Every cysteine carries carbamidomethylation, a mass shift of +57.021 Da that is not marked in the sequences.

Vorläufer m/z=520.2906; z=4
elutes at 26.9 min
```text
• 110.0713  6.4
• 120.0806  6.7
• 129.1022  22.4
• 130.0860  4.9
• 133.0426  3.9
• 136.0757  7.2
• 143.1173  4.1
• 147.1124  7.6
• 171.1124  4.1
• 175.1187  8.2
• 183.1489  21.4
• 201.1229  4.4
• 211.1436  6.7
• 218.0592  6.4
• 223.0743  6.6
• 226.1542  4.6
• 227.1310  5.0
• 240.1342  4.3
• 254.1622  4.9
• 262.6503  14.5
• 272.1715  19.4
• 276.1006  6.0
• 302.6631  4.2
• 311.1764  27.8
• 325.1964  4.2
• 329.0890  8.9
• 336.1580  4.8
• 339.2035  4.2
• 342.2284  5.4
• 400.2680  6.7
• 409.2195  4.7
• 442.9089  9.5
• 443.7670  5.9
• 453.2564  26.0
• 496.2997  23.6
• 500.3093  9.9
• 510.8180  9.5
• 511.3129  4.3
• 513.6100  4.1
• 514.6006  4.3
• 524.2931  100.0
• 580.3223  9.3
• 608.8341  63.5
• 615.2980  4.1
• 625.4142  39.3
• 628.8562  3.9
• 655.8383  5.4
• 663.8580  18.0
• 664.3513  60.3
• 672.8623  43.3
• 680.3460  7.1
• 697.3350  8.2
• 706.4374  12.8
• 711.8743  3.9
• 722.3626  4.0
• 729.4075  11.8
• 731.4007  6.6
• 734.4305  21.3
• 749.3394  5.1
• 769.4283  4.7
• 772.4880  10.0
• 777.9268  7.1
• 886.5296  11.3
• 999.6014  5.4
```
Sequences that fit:
  RPAQAPIQGCLNFPKKPR - 0.99
PTMs: only the fixed ones
Formula: C92H152N30O23S
Theoretical neutral mass: 2077.1367 Da
Explained intensity: 75%
Order not shown by the fragments: R1-P2, P14-K15
Assigned peaks: 524.2931 [b5], 608.8341 [y10^2], 664.3513 [y11-17^2], 672.8623 [y11^2], 625.4142 [y5], 311.1764 [b6^2], 453.2564 [b4], 496.2997 [a5], 183.1489 [int. PI-28], 734.4305 [b7], 272.1715 [y2], 262.6503 [b5^2], 706.4374 [a7], 729.4075 [y12^2], 886.5296 [y7], 772.4880 [y6], 500.3093 [y8^2], 580.3223 [y9^2], 175.1187 [y1], 777.9268 [y13^2], 120.0806 [immonium F], 400.2680 [y3], 211.1436 [int. PI], 218.0592 [int. GC], 443.7670 [y7^2], 999.6014 [y8], 227.1310 [b4^2], 254.1622 [b2], 769.4283 [y13-17^2], 226.1542 [int. PK], 339.2035 [int. PIQ], 325.1964 [b3], 302.6631 [b6-17^2], 133.0426 [immonium C(cam)]

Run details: Sample details: run type: standard. These are HCD spectra. The sample consists of synthetic peptides.